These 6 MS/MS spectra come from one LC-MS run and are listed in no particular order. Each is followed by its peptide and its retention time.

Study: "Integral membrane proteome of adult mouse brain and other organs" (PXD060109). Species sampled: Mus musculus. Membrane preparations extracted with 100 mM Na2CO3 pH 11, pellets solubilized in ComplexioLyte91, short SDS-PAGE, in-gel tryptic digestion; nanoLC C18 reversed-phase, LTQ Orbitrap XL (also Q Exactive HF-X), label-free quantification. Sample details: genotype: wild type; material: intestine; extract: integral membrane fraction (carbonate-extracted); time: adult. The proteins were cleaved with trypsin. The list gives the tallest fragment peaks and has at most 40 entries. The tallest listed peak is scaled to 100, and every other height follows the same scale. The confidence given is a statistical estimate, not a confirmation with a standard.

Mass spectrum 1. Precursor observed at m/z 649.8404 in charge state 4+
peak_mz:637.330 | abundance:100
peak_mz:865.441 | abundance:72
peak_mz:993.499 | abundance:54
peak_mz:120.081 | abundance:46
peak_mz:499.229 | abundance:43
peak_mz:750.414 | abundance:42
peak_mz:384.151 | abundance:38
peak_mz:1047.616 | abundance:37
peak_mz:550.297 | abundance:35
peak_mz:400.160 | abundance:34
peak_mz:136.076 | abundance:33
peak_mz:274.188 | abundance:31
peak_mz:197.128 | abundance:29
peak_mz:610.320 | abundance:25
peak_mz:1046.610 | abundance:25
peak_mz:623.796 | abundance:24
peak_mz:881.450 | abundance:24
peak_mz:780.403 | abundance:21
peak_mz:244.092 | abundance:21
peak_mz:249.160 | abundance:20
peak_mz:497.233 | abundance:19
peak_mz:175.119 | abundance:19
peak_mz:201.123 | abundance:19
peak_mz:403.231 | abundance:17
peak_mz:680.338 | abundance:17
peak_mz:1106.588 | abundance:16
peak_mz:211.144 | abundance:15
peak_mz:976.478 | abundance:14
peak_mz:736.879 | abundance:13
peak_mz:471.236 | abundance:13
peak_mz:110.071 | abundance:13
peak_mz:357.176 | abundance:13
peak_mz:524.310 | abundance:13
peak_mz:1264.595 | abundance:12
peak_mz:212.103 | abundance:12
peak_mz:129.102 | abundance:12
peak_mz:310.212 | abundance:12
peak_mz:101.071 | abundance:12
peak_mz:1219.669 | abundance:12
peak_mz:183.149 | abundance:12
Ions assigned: 101.071 is immonium Q, 110.071 is immonium H, 120.081 is immonium F, 175.119 is y1, 183.149 is int. PL-CO, 197.128 is int. VP, 201.123 is int. LS, 211.144 is int. PL, 212.103 is int. PN, 244.092 is int. QD, 274.188 is y2, 310.212 is int. VPL, 357.176 is int. IQD, 384.151 is int. PNGD, 400.160 is b3, 403.231 is y3, 471.236 is a4, 497.233 is int. PNGDI, 499.229 is b4, 550.297 is y4, 610.320 is int. PNGDIL, 623.796 is b12-H2O++, 637.330 is y5, 680.338 is b13-H2O++, 736.879 is b14-H2O++, 750.414 is y6, 780.403 is b7, 865.441 is y7, 881.450 is b8, 976.478 is y8-NH3, 993.499 is y8, 1106.588 is y9, 1219.669 is y10, 1264.595 is b12
ID: FDHVPLATPNGDILIQDLSFEVR
Estimated confidence: 99%
RT (min): 135.5

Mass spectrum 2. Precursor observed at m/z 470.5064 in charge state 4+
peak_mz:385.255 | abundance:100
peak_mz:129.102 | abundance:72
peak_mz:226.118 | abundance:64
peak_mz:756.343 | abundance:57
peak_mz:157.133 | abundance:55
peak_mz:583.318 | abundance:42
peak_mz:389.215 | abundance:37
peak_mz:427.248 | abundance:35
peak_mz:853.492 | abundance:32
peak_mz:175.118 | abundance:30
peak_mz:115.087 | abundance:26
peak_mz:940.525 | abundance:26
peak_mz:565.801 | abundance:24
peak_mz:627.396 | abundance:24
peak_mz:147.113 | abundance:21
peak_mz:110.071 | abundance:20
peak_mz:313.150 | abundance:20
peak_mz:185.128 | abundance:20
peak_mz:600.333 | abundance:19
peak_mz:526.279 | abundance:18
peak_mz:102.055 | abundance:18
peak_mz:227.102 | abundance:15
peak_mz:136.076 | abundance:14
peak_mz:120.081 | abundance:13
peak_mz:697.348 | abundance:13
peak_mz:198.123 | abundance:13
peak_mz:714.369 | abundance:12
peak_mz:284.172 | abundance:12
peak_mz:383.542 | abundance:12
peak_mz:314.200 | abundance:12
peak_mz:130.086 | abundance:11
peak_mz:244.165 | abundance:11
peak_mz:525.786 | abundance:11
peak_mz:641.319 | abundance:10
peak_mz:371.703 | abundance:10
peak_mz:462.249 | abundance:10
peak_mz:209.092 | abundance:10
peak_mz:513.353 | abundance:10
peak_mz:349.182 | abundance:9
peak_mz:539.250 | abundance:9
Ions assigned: 102.055 is immonium E, 175.118 is y1, 226.118 is b2-H2O, 227.102 is b2-NH3, 313.150 is int. PQS, 314.200 is y5++, 349.182 is b6-NH3++, 385.255 is y3, 389.215 is y10+++, 427.248 is y7++, 462.249 is y8-NH3++, 513.353 is y4, 525.786 is y9-H2O++, 526.279 is y9-NH3++, 583.318 is y10++, 600.333 is b5, 627.396 is y5, 697.348 is b6-NH3, 714.369 is b6, 853.492 is y7, 940.525 is y8
ID: KDKVENPQSPENKPLR
Estimated confidence: 99%
RT (min): 29.1

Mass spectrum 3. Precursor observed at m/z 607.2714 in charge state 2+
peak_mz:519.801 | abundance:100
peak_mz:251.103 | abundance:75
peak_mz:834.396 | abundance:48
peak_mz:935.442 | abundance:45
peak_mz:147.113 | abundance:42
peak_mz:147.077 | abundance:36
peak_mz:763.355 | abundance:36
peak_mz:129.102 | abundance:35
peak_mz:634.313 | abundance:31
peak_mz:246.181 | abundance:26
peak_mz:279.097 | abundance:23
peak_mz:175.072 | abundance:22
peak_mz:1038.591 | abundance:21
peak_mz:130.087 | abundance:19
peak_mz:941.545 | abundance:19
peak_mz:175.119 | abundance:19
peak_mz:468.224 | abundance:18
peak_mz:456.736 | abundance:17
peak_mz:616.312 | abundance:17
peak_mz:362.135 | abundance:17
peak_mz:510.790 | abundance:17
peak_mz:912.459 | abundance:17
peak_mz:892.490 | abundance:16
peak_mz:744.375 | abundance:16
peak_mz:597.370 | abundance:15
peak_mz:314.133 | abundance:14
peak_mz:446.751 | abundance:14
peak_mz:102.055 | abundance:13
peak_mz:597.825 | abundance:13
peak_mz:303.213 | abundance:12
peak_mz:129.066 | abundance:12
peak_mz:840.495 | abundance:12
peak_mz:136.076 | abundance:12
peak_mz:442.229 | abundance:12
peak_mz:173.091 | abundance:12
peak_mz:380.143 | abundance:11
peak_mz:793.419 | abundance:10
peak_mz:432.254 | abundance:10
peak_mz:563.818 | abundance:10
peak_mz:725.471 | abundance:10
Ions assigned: 102.055 is immonium E, 136.076 is immonium Y, 173.091 is int. TA, 175.119 is y1, 251.103 is a2, 279.097 is b2, 303.213 is y2, 362.135 is b3-H2O, 380.143 is b3, 432.254 is y3, 468.224 is y8++, 634.313 is y5, 763.355 is y6, 834.396 is y7, 935.442 is y8
ID: DYTAESDEKR
Estimated confidence: 99%
Likely interfering peptide: SSPTDKHTLVK/2 at m/z 606.83, with 147.113 is y1, 175.072 is b2, 246.181 is y2, 597.370 is y5, 840.495 is y7, 941.545 is y8, 1038.591 is y9
RT (min): 24.6

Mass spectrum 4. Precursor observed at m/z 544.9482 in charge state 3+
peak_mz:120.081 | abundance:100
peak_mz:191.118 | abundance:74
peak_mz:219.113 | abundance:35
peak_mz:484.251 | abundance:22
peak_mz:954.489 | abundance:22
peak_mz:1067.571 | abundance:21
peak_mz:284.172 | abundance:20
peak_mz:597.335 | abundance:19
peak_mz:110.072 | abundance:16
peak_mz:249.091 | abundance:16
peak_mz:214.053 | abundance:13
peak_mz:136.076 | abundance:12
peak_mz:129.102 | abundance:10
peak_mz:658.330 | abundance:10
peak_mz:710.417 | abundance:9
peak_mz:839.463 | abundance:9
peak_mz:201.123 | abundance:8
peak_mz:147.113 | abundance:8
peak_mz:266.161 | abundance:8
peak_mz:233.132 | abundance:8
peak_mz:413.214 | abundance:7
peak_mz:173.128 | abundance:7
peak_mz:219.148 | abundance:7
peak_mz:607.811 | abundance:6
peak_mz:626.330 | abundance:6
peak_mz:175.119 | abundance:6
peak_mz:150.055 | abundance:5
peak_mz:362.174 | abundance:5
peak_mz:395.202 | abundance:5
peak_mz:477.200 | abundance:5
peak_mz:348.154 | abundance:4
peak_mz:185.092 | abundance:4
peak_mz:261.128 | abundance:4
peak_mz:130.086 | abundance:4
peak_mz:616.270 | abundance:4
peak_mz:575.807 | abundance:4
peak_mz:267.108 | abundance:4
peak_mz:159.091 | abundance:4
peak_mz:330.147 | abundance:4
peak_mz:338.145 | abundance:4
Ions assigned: 110.072 is immonium H, 120.081 is immonium F, 129.102 is y1-H2O, 130.086 is y1-NH3, 147.113 is y1, 173.128 is int. VT-CO, 191.118 is a2, 201.123 is int. VT, 219.113 is b2, 233.132 is int. M[Oxidation]L-CO, 249.091 is int. TM[Oxidation], 261.128 is int. M[Oxidation]L, 266.161 is y2-H2O, 267.108 is int. EH, 284.172 is y2, 338.145 is int. AEH, 362.174 is int. TM[Oxidation]L, 395.202 is y3-H2O, 413.214 is y3, 477.200 is int. TM[Oxidation]LD, 484.251 is y4, 575.807 is y10-CH4SO++, 597.335 is y5, 607.811 is y10++, 626.330 is y11-CH4SO++, 658.330 is y11++, 710.417 is y6, 839.463 is y7, 954.489 is y8, 1067.571 is y9
ID: AFVTM[Oxidation]LDELLAEHK
Estimated confidence: 99%
RT (min): 122.0

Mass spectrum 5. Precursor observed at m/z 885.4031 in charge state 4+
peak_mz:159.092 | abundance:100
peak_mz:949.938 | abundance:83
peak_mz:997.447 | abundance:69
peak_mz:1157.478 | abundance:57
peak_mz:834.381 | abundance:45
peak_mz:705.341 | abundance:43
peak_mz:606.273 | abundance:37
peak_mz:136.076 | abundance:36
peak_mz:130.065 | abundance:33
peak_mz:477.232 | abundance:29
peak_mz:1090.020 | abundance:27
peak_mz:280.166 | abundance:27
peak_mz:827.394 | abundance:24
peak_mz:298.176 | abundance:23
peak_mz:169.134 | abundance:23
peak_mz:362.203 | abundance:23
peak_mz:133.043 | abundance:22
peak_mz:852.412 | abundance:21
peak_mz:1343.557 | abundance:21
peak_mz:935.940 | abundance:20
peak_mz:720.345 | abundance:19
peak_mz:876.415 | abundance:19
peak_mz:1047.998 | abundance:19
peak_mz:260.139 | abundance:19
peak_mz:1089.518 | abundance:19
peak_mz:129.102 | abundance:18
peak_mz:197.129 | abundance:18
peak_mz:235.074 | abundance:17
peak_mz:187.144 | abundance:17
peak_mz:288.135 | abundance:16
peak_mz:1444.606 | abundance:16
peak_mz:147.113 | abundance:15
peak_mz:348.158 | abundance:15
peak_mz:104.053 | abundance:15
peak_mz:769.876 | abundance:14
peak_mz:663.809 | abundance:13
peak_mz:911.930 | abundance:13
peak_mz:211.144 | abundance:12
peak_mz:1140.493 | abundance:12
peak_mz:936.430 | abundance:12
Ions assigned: 104.053 is immonium M, 129.102 is y1-H2O, 133.043 is immonium C(cam), 136.076 is immonium Y, 147.113 is y1, 159.092 is immonium W, 169.134 is int. PV-CO, 197.129 is int. PV, 235.074 is b2, 260.139 is int. TW-CO, 280.166 is int. PVT-H2O, 288.135 is int. TW, 298.176 is int. PVT, 348.158 is b3, 362.203 is y3, 477.232 is y4, 606.273 is y5, 663.809 is b10++, 705.341 is y6, 720.345 is b11++, 769.876 is b12++, 827.394 is b13++, 834.381 is y7, 949.938 is b15++, 997.447 is y8, 1047.998 is b17++, 1089.518 is b18-H2O++, 1090.020 is b18-H2O++ iso1, 1157.478 is y9, 1343.557 is y10, 1444.606 is y11
ID: SM[Oxidation]LLNYQHHWIVDNMPVTWC[Carbamidomethyl]YEVEDSQK
Estimated confidence: 99%
RT (min): 124.3

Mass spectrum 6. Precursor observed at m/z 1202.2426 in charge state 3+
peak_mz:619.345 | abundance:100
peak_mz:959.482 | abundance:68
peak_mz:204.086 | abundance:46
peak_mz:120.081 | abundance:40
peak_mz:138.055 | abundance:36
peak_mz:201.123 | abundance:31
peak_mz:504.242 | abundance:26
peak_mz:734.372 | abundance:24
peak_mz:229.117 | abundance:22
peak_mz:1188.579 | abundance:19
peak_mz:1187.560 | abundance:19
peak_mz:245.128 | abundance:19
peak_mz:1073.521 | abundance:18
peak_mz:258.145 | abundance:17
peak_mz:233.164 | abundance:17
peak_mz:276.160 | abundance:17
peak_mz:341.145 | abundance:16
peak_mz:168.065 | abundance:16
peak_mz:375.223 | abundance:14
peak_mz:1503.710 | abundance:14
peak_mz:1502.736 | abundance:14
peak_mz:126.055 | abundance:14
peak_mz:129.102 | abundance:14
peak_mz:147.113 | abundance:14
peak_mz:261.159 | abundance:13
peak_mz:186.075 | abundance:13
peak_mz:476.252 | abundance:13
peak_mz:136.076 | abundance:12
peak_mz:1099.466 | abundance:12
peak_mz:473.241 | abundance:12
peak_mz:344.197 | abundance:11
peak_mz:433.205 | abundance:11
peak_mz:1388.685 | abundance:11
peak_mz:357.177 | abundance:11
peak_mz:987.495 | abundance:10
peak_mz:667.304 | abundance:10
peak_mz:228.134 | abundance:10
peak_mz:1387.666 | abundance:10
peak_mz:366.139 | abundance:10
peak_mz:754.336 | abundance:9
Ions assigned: 120.081 is immonium F, 129.102 is y1-H2O, 136.076 is immonium Y, 147.113 is y1, 201.123 is a2, 228.134 is int. NI, 229.117 is b2, 233.164 is int. IF-CO, 245.128 is int. PF, 258.145 is y2-H2O, 261.159 is int. IF, 276.160 is y2, 341.145 is int. PQD, 344.197 is int. PFV, 375.223 is y3, 433.205 is b4, 476.252 is a5, 504.242 is b5, 619.345 is y5, 667.304 is b6, 734.372 is y6, 754.336 is b7, 959.482 is y8, 1073.521 is y9, 1099.466 is b10, 1187.560 is y10, 1188.579 is y22-NH3++, 1387.666 is y12
ID: DIFGAYSMDVITATSFGVNIDSLNNPQDPFVEK
Estimated confidence: 99%
RT (min): 143.5